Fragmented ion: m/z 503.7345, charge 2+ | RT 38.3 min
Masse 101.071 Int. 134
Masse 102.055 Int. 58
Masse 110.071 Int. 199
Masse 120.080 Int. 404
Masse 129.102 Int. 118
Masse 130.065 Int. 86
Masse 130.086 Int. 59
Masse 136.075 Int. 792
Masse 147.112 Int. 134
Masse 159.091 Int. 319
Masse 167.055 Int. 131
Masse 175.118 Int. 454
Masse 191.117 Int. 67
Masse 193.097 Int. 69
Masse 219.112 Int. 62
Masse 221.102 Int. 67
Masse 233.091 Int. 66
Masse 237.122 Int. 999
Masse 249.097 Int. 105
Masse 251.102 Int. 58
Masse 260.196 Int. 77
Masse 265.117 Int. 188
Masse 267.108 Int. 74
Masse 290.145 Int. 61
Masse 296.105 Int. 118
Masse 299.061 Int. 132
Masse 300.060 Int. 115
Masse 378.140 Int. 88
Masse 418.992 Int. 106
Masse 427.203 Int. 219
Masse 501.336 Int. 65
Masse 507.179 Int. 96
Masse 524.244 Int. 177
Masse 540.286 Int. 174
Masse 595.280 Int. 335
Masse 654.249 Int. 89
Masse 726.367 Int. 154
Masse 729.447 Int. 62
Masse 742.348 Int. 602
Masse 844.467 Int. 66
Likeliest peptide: TYFASFDR
Posterior probability: 99%
Modified residues: none; Chemical formula: C47H63N11O14; Calculated mass: 1005.4556 Da; Cleavages seen: 5 of 7; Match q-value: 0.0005; Source protein: Calmodulin-like (LOC116300054, A0A6P8IDX1); Residues: 88-95; Observed mass: 1005.454 Da; Residues whose order the peaks leave open: T1-Y2, S5-F6
Peak labels: imm. F (120.080) | imm. Y (136.075) | y1 (175.118) | int. FA-CO (191.117) | int. FA (219.112) | a2 (237.122) | b2 (265.117) | y2 (290.145) | y4 (524.244) | y5 (595.280) | y6 (742.348)

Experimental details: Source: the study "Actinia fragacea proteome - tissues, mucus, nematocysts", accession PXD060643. The material is from Actinia fragacea. Cleaved with trypsin. The measurements were made on Q Exactive HF.